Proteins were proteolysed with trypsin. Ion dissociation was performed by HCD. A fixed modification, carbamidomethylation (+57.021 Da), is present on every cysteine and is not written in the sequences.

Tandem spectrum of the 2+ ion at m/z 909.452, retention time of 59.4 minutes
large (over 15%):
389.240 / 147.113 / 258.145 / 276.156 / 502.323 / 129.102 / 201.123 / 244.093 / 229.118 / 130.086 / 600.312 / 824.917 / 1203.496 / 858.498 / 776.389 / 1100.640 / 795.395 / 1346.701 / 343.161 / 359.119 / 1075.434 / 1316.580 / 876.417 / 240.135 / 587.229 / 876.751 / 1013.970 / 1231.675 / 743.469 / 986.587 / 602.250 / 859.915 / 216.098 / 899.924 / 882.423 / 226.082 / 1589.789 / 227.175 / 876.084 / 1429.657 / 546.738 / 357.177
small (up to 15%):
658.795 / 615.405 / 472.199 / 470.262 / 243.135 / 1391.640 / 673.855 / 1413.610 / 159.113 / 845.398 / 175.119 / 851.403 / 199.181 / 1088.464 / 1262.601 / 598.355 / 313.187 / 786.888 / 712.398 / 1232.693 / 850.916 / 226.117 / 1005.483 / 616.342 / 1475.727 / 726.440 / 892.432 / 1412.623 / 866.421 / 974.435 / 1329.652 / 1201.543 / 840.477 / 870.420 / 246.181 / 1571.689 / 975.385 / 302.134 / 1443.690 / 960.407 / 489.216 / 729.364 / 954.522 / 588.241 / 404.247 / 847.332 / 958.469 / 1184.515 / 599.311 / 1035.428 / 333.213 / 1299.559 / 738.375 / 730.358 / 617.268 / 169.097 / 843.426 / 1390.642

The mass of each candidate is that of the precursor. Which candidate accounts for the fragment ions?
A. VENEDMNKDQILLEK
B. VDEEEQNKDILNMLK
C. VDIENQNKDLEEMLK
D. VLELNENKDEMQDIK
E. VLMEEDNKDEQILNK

VENEDMNKDQILLEK, labeled A.

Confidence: high
Marked peaks: 389.240 [y3] | 147.113 [y1] | 258.145 [y2-18] | 276.156 [y2] | 502.323 [y4] | 129.102 [y1-18] | 201.123 [a2] | 244.093 [internal-EN] | 229.118 [b2] | 130.086 [y1-17] | 1203.496 [b10] | 858.498 [y7] | 1100.640 [y9] | 795.395 [y13(2+)] | 1346.701 [y11] | 343.161 [b3] | 359.119 [internal-NED] | 1075.434 [b9] | 1316.580 [b11] | 587.229 [b5] | 1231.675 [y10] | 743.469 [y6] | 986.587 [y8] | 602.250 [b10(2+)] | 859.915 [y14(2+)] | 216.098 [internal-EN-28] | 226.082 [internal-EN-18] | 1589.789 [y13] | 227.175 [internal-IL] | 1429.657 [b12] | 357.177 [internal-DQI] | 658.795 [b11(2+)] | 615.405 [y5] | 472.199 [b4] | 470.262 [internal-DQIL] | 243.135 [internal-LE] | 673.855 [y11(2+)] | 851.403 [y14-17(2+)] | 199.181 [internal-IL-28] | 786.888 [y13-17(2+)] | 850.916 [y14-18(2+)] | 616.342 [y10(2+)] | 1475.727 [y12] | 726.440 [y6-17] | 1412.623 [b12-17] | 1329.652 [y11-17] | 840.477 [y7-18] | 960.407 [b8] | 489.216 [internal-DMNK] | 729.364 [y12-18(2+)] | 1299.559 [b11-17] | 738.375 [y12(2+)]